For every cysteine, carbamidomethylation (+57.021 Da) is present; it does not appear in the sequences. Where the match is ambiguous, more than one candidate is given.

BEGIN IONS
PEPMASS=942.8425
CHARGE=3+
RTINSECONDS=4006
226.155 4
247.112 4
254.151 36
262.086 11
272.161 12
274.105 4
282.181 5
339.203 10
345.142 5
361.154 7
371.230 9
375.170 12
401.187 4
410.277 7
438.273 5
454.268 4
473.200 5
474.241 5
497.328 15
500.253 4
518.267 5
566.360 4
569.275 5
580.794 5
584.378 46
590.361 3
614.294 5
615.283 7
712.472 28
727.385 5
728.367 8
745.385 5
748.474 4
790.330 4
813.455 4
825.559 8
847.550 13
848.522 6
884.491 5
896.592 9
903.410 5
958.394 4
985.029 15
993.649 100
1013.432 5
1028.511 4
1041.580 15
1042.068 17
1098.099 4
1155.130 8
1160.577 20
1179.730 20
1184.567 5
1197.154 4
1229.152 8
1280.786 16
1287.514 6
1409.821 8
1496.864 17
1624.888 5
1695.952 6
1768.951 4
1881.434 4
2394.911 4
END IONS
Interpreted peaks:
584.38  y5
712.47  y6 +K
825.56  y7 +I
896.59  y8 +A
993.65  y9 +P
497.33  y9^2+
1179.73  y10 +W
590.36  y10^2+
1280.79  y11 +T
1409.82  y12 +E
1496.86  y13 +S
1624.89  y14 +Q
1695.95  y15 +A
985.03  y18^2+ +SDA
1041.58  y19^2+ +L
1098.10  y20^2+ +L
1155.13  y21^2+ +N
272.16  b3 +GTI
371.23  b4 +V
518.27  b5 +M[+15.9949]
745.39  b7 +NL
254.15  b3-H2O
454.27  b5-CH4SO
500.25  b5-H2O
614.29  b6-H2O
615.28  b6-NH3
727.39  b7-H2O
728.37  b7-NH3
226.16  internal KP
247.11  internal VM[+15.9949]
262.09  internal M[+15.9949]N
274.11  internal SDA
282.18  internal PAI
339.20  internal PQL
345.14  internal QSE
361.15  internal VM[+15.9949]N
375.17  internal M[+15.9949]NL
410.28  internal PAIK
438.27  internal PQLV
474.24  internal IVM[+15.9949]N
Putative peptide: GTIVM[+15.9949]NLLSDAAQSETWPAIKPQLVK - 99%
Formula: C126H208N32O39S | Theoretical neutral mass: 2825.4997 Da | Error: +2.1 ppm | Share of listed intensity explained: 77% | Bonds covered: 17 of 25 | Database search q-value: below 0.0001 | Source protein: Ketol-acid reductoisomerase, mitochondrial (FUG_LOCUS35183, A0A4E9E472) | Position in protein: 161-186 | Species: Gibberella zeae

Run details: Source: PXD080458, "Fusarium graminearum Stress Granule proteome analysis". Sample origin: Fusarium graminearum. Conditions of this sample: extract: stress granule-enriched fraction. The proteins underwent trypsin digestion. Instrument | Q Exactive.